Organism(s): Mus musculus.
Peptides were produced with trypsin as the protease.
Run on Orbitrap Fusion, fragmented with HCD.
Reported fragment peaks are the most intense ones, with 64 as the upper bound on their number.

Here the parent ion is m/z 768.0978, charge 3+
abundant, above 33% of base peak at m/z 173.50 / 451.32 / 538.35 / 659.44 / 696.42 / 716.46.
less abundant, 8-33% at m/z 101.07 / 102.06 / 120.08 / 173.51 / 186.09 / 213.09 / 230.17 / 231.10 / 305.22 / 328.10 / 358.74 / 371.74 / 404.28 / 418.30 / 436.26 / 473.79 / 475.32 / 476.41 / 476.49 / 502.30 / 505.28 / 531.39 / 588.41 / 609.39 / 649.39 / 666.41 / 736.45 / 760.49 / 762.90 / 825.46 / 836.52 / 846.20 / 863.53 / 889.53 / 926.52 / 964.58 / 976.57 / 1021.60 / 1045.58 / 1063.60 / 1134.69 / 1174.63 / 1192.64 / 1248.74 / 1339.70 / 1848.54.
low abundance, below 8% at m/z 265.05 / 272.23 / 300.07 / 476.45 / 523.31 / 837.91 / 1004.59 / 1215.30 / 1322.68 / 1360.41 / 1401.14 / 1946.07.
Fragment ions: 451.32: y1 +K(tmtpro), 538.35: y2 +S, 609.39: y3 +A, 696.42: y4 +S, 825.46: y5 +E, 926.52: y6 +T, 404.28: b1 +(tmtpro)-V, 475.32: b2 +A, 588.41: b3 +L, 716.46: b4 +Q, 863.53: b5 +F, 964.58: b6 +T, 1021.60: b7 +G, 1134.69: b8 +L, 1248.74: b10 +GG, 186.09: internal-GQ, 213.09: internal-TE-H2O, 231.10: internal-TE, 101.07: Imm-Q, 102.06: Imm-E, 120.08: Imm-F, 305.22: tag ion
Top hit: (tmtpro)-VALQFTGLGGQTESASK(tmtpro)
Estimated probability: 99%
Alternative assignments: none close
Modifications: a TMTpro tag on the N-terminus and a TMTpro tag on K17 | Matched intensity: 47% | Backbone bonds with an ion: 15 of 16 | Protein match: CST complex subunit CTC1 (Ctc1, Q5SUQ9) | Species: Mus musculus | Neutral mass: 2301.272 Da